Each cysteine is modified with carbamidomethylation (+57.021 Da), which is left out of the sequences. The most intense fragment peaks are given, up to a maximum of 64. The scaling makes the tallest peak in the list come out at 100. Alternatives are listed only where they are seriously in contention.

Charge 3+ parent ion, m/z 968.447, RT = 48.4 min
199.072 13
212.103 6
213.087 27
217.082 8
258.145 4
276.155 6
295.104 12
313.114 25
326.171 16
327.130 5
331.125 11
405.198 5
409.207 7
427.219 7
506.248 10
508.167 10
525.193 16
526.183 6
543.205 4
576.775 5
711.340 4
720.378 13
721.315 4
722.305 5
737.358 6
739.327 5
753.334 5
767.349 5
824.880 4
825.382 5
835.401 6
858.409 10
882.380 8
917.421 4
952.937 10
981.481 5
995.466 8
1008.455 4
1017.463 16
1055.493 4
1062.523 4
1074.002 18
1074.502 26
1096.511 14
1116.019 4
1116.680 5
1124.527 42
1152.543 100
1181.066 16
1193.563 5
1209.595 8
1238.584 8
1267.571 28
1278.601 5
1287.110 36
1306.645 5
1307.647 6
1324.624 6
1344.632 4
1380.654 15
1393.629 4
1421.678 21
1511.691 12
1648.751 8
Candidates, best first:
* ESNPDLTIEANAHMIDPGYDTLTEEK [high]
Calculated mass: 2902.3178 Da
Protein match: Isocitrate dehydrogenase [NADP] (icd, P80046)
Location: 277-302
Order taken from the database: E1-S2, N11-A12, G18-Y19, T21-L22, E25-K26
Fragment annotation:
| m/z | ion |
|---|---|
| 199.072 | b2-18 |
| 212.103 | internal NP |
| 213.087 | internal PD |
| 217.082 | b2 |
| 258.145 | y2-18 |
| 276.155 | y2 |
| 313.114 | b3-18 |
| 326.171 | internal PDL |
| 327.130 | internal NPD |
| 331.125 | b3 |
| 405.198 | y3 |
| 427.219 | internal PDLT |
| 506.248 | y4 |
| 525.193 | b5-18 |
| 526.183 | b5-17 |
| 543.205 | b5 |
| 576.775 | y10(2+) |
| 720.378 | y6 |
| 739.327 | b7-18 |
| 753.334 | b14-18(2+) |
| 824.880 | y14(2+) |
| 825.382 | y14(2+)+i |
| 835.401 | y7 |
| 858.409 | y23(3+) |
| 917.421 | y16(2+) |
| 952.937 | y17(2+) |
| 1008.455 | y18-18(2+) |
| 1017.463 | y18(2+) |
| 1055.493 | y9 |
| 1074.002 | y19(2+) |
| 1074.502 | y19(2+)+i |
| 1116.019 | y20-17(2+) |
| 1124.527 | y20(2+) |
| 1152.543 | y10 |
| 1181.066 | y21(2+) |
| 1238.584 | y22(2+) |
| 1267.571 | y11 |
| 1278.601 | y23-17(2+) |
| 1287.110 | y23(2+) |
| 1380.654 | y12 |
| 1511.691 | y13 |
| 1648.751 | y14 |

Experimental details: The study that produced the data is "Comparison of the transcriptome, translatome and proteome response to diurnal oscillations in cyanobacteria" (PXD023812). The sample is from Synechocystis sp. PCC 6803 substr. GT-I. Sample details: strain: PCC 6803 substrain GT-I; material: cells; medium: BG-11; setting: turbidostat photobioreactor, artificial day-night light regime, 7% CO2. The proteins were cleaved with trypsin. The instrument was Q Exactive HF, and the fragmentation method was HCD.